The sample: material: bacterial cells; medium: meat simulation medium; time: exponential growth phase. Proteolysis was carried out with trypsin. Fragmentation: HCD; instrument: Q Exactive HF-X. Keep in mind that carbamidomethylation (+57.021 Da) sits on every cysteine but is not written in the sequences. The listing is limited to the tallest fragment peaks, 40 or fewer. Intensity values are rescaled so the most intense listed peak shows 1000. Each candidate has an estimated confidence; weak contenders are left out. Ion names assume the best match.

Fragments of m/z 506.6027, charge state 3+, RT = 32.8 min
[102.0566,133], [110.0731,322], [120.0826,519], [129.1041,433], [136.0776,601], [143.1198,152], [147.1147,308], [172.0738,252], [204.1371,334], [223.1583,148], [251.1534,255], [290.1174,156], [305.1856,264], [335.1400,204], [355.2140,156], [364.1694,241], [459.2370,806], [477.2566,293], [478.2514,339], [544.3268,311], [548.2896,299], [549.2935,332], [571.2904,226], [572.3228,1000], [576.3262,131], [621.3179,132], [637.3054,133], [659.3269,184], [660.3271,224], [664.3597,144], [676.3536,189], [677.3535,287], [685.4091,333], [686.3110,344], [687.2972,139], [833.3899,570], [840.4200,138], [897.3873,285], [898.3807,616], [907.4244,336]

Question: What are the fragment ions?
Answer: 102.0566 [imm(E)] | 110.0731 [imm(H)] | 120.0826 [imm(F)] | 129.1041 [y1-H2O] | 147.1147 [y1] | 355.2140 [y3] | 459.2370 [b4] | 544.3268 [a5] | 571.2904 [y5] | 572.3228 [b5] | 685.4091 [b6] | 833.3899 [y7]

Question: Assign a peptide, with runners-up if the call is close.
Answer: RSSQLLFDSEHAK
Confidence: 99%
Another precursor seems to contribute: NGYQGWTGK [z=2] - 172.0738 [b2] | 204.1371 [y2] | 305.1856 [y3] | 335.1400 [b3] | 548.2896 [y5] | 676.3536 [y6]